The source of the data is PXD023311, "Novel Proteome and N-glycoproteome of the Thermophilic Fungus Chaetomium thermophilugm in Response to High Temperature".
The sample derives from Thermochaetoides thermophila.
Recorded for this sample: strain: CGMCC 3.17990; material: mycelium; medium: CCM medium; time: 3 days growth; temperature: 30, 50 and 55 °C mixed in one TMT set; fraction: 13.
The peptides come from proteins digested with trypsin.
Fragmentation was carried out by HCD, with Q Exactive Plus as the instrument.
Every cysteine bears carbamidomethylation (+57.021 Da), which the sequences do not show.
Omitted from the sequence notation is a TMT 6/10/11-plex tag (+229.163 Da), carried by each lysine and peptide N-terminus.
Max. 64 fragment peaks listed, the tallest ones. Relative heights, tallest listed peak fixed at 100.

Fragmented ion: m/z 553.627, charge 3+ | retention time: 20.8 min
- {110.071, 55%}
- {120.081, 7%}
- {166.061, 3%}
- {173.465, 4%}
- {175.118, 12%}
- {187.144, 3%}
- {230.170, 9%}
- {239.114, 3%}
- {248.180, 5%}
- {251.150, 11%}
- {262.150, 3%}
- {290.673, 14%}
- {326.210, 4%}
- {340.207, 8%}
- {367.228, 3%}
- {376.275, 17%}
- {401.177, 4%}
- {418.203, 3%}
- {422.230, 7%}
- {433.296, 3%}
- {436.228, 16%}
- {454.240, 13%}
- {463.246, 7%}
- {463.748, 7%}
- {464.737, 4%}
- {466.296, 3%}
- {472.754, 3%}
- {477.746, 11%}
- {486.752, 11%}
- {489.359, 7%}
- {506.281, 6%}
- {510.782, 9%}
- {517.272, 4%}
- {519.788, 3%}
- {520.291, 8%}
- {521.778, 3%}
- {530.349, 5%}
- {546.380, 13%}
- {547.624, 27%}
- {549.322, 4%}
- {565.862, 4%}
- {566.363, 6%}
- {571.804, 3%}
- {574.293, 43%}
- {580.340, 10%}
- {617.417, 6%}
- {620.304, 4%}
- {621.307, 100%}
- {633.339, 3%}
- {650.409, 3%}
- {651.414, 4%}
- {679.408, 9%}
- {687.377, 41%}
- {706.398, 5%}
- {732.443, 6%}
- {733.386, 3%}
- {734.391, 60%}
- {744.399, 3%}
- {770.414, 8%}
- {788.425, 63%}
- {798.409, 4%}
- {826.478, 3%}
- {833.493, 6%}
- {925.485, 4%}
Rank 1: FEDLHTLGVNER [99%]
Molecular formula: C70[13C]4H116N19[15N]O23; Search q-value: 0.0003; Source protein: ATP-dependent RNA helicase (CTHT_0033080, G0S5I5); Position in protein: 76-87; Species: Chaetomium thermophilum
Ion assignments: 175.118 y1 +R, 418.203 y3 +NE, 517.272 y4 +V, 574.293 y5 +G, 687.377 y6 +L, 788.425 y7 +T, 925.485 y8 +H, 463.246 y8 2+, 519.788 y9 2+ +L, 506.281 b2 +FE, 621.307 b3 +D, 734.391 b4 +L, 436.228 b5 2+ +H, 486.752 b6 2+ +T, 571.804 b8 2+ +LG, 401.177 y3-NH3, 770.414 y7-H2O, 454.240 y8-H2O 2+, 510.782 y9-H2O 2+, 477.746 b6-H2O 2+, 706.398 a4, 547.624 prec-H2O 3+, 239.114 HT internal, 251.150 LH internal, 110.071 imm. H, 120.081 imm. F, 230.170 cleaved tag, 463.748 y8 2+ M+1